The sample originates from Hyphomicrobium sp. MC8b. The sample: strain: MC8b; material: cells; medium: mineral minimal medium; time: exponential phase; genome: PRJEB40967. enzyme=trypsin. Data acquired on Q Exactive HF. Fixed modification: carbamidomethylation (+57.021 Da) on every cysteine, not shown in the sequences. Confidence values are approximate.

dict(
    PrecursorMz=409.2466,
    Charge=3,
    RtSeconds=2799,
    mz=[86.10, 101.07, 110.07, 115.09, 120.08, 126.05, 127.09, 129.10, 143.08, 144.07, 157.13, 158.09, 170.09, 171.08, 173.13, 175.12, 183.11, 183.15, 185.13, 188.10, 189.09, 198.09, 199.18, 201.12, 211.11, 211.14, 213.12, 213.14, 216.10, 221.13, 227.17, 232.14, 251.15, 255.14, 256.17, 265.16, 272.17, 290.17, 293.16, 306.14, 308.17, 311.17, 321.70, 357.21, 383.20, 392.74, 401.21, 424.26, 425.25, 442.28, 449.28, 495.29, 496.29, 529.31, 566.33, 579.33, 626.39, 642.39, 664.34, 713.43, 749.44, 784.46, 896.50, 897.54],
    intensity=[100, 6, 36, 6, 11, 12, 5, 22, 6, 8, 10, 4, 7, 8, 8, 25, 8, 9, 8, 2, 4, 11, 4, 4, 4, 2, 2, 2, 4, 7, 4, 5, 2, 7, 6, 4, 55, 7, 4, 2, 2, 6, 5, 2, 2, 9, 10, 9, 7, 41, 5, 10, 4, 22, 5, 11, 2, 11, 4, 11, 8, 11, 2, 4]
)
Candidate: QSILAALKEPR, 99%
Calculated monoisotopic mass: 1224.7190 Da; Share of listed intensity explained: 63%; Precursor neutral mass: 1224.718 Da; Order not fixed by the main ion series: Q1-S2
Matched peaks:
| m/z | ion |
|---|---|
| 86.10 | Imm-L/I |
| 272.17 | y2 |
| 175.12 | y1 |
| 529.31 | y4 |
| 713.43 | y6 |
| 784.46 | y7 |
| 642.39 | y5 |
| 198.09 | b2-H2O |
| 401.21 | y3 |
| 157.13 | int. LA-CO |
| 495.29 | b5-H2O |
| 392.74 | y7(2+) |
| 424.26 | b4-H2O |
| 183.11 | int. SI-H2O |
| 173.13 | int. SI-CO |
| 185.13 | int. LA |
| 255.14 | y2-NH3 |
| 115.09 | int. AA-CO |
| 143.08 | int. AA |
| 311.17 | b3-H2O |
| 256.17 | int. LAA |
| 101.07 | a1 |
| 321.70 | y5(2+) |
| 449.28 | y8(2+) |
| 566.33 | b6-H2O |
| 265.16 | y4(2+) |
| 227.17 | int. IL |
| 199.18 | int. IL-CO |
| 158.09 | y1-NH3 |
| 897.54 | y8 |
| 201.12 | int. SI |
| 216.10 | b2 |
| 383.20 | y3-H2O |
| 357.21 | y6(2+) |
| 188.10 | a2 |